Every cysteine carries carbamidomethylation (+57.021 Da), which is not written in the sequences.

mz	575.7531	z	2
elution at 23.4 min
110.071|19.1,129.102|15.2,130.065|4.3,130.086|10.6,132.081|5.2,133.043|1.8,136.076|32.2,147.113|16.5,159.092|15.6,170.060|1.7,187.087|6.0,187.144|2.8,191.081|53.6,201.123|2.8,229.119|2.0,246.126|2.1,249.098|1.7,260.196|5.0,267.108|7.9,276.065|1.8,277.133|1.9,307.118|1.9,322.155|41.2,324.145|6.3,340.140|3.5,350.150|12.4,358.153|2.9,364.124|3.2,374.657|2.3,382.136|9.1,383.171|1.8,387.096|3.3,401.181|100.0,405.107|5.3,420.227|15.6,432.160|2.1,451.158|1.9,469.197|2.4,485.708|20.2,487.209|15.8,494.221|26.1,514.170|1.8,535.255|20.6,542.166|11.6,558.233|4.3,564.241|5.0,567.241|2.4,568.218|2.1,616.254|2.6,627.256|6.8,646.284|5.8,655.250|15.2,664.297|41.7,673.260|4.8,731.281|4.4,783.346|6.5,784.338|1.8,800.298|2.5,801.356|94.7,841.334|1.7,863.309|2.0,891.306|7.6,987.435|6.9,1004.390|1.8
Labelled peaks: 110.071 [Imm-H], 129.102 [y1-H2O], 130.086 [y1-NH3], 133.043 [Imm-C(cam)], 136.076 [Imm-Y], 147.113 [y1], 159.092 [Imm-W], 249.098 [int HE-H2O], 260.196 [y2], 267.108 [int HE], 276.065 [int DC], 322.155 [a2], 324.145 [int WH], 350.150 [b2], 364.124 [int HED-H2O], 382.136 [int HED], 387.096 [int EDC-H2O], 401.181 [y6²⁺], 405.107 [int EDC], 420.227 [y3], 469.197 [b3-H2O], 485.708 [y7-NH3²⁺], 487.209 [b3], 494.221 [y7²⁺], 535.255 [y4], 542.166 [int HEDC], 567.241 [parent-NH3²⁺], 568.218 [int WHED], 616.254 [b4], 646.284 [y5-H2O], 664.297 [y5], 731.281 [b5], 783.346 [y6-H2O], 801.356 [y6], 863.309 [a6], 891.306 [b6], 987.435 [y7], 1004.390 [b7]
Ranked matches:
- YWHEDCLK	99%
PTMs: only the fixed ones; Calculated mass: 1149.4913 Da; Mass error: +0.3 ppm; Explained intensity: 81%; Bond coverage: 7 of 7; Observed mass: 1149.492 Da

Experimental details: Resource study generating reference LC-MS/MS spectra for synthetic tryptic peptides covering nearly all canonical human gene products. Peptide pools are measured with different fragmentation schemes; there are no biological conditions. The data were collected using HCD fragmentation. Sample: chemically synthesised peptides.